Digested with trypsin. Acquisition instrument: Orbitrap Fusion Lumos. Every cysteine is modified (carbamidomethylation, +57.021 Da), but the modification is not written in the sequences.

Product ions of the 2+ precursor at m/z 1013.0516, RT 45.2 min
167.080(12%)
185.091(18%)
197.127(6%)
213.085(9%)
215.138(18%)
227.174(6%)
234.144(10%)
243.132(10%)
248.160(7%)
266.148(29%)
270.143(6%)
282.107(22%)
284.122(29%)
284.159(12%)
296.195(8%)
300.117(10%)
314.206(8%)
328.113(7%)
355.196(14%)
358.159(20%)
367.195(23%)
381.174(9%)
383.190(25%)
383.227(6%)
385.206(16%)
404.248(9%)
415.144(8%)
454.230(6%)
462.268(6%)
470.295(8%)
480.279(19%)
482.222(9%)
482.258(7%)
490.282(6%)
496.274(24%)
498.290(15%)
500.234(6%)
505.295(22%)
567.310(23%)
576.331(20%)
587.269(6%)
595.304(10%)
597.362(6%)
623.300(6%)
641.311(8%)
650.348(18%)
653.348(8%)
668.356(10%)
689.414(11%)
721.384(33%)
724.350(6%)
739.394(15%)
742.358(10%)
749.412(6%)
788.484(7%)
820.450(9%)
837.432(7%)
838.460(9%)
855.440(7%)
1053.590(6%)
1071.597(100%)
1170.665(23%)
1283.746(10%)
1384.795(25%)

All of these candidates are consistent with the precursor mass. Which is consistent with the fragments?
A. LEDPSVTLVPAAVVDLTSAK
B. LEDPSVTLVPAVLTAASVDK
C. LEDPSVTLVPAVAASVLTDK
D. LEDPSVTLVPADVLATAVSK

LEDPSVTLVPADVLATAVSK, choice D.

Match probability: 99%
Peak annotations:
- a2+, 215.138
- y2+, 234.144
- b2+, 243.132
- internal-PSV-H2O, 266.148
- internal-DPS-H2O, 282.107
- internal-PAD, 284.122
- internal-PSV, 284.159
- internal-VTL-H2O, 296.195
- internal-DPS, 300.117
- internal-VTL, 314.206
- b3+, 358.159
- internal-VPAD, 383.190
- internal-PSVT, 385.206
- y4+, 404.248
- internal-PADVL, 496.274
- internal-PSVTL, 498.290
- y5+, 505.295
- internal-PADVLA, 567.310
- y6+, 576.331
- b6-H2O+, 623.300
- b6+, 641.311
- y7+, 689.414
- b7-H2O+, 724.350
- b7+, 742.358
- y8+, 788.484
- b8-H2O+, 837.432
- b8+, 855.440
- y11-H2O+, 1053.590
- y11+, 1071.597
- y12+, 1170.665
- y13+, 1283.746
- y14+, 1384.795